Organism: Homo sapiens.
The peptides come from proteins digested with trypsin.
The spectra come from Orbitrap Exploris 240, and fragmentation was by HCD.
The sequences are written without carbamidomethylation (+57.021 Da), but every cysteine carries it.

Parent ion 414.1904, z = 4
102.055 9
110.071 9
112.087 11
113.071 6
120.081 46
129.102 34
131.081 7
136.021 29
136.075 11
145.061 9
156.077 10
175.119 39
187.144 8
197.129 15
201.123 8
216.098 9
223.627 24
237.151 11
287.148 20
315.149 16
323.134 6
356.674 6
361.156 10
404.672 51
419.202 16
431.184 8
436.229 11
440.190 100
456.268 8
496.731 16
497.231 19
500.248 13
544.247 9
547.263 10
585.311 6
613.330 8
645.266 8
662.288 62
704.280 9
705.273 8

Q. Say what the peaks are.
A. [(112.087, "imm(R-NH3)"), (120.081, "imm(F)"), (175.119, "y1"), (223.627, "y3 2+"), (287.148, "b2-NH3"), (323.134, "b5-NH3 2+"), (361.156, "y5 2+"), (404.672, "y6 2+"), (419.202, "b3"), (431.184, "y7-H2O 2+"), (440.190, "y7 2+"), (496.731, "y8 2+"), (497.231, "y8 2+ M+1"), (544.247, "y4-NH3"), (547.263, "b4"), (645.266, "b5-NH3"), (662.288, "b5"), (704.280, "y5-NH3")]

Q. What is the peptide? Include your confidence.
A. FRDQDLASCDRDR, firm